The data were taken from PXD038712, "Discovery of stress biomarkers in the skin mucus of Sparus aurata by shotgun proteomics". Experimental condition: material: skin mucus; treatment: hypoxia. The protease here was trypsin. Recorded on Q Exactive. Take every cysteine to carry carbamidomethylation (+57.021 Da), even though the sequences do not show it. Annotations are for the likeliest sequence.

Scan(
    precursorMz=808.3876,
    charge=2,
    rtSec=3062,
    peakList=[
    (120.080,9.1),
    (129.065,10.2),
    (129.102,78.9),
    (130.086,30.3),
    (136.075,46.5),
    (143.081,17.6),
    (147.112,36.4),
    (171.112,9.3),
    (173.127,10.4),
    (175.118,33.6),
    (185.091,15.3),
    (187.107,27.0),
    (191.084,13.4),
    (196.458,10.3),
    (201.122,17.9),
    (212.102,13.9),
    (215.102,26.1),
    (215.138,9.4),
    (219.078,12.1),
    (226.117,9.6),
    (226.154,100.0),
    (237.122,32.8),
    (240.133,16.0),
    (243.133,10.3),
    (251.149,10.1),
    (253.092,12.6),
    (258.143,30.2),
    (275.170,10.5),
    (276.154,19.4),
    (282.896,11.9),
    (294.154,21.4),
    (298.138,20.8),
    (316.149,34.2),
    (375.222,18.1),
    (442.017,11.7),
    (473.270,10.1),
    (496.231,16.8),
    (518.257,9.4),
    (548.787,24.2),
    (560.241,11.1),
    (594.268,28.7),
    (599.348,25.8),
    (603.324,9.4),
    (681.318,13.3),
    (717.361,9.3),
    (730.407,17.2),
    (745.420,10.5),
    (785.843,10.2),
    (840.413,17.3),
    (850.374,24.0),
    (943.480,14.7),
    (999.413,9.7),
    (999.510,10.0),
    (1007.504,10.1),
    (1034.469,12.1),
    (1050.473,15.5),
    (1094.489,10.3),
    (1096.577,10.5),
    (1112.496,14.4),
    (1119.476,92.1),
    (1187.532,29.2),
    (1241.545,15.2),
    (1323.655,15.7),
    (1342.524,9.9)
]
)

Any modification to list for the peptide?
No modification to report.

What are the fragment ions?
y1 at 147.112, y2 at 276.154, y3 at 375.222, y9 at 1050.473, y10 at 1187.532, y10++ at 594.268, b2 at 215.102, b3 at 316.149, b6 at 681.318, b9 at 999.413, b10 at 1112.496, b11 at 1241.545, y1-H2O at 129.102, y1-NH3 at 130.086, y2-H2O at 258.143, b3-H2O at 298.138, b10-H2O at 1094.489, a2 at 187.107

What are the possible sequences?
DVTIHDCGTIEVEK [very high]